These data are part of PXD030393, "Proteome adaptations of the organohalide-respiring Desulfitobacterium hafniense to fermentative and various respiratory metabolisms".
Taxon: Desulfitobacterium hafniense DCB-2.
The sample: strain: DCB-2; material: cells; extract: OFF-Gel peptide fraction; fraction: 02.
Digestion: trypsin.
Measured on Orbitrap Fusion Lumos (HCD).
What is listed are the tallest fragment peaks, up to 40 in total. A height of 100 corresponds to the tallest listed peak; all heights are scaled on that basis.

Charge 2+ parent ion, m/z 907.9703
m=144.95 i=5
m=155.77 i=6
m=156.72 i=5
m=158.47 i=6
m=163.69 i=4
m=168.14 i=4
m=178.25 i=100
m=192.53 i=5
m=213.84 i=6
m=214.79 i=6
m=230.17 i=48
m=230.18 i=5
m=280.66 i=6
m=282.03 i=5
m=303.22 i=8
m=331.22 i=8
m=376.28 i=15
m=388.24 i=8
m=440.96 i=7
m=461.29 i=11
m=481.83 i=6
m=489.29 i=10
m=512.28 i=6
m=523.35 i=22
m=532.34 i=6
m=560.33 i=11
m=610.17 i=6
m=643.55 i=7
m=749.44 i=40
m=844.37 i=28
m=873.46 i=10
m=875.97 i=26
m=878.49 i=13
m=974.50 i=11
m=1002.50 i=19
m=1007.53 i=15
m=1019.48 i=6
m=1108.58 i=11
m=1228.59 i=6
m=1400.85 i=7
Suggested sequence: [TMT6plex]-TGTAM[Oxidation]TEEPEFK[TMT6plex] (0.99)
Mass error: +4.8 ppm | Matched intensity: 52% | Protein's organism: Desulfitobacterium hafniense | Neutral mass: 1813.926 Da | Cleavage: one end was not made by the enzyme | Residues whose order the peaks leave open: P9-E10
Peaks accounted for: tag ion = 230.17, a1 = 303.22, b1 = 331.22, y1 = 376.28, b2 = 388.24, a3 = 461.29, b3 = 489.29, y2 = 523.35, b4 = 560.33, y4 = 749.44, b7-CH4SO = 873.46, p-CH4SO 2+ = 875.97, y5 = 878.49, b8-CH4SO = 1002.50, y6 = 1007.53, y7 = 1108.58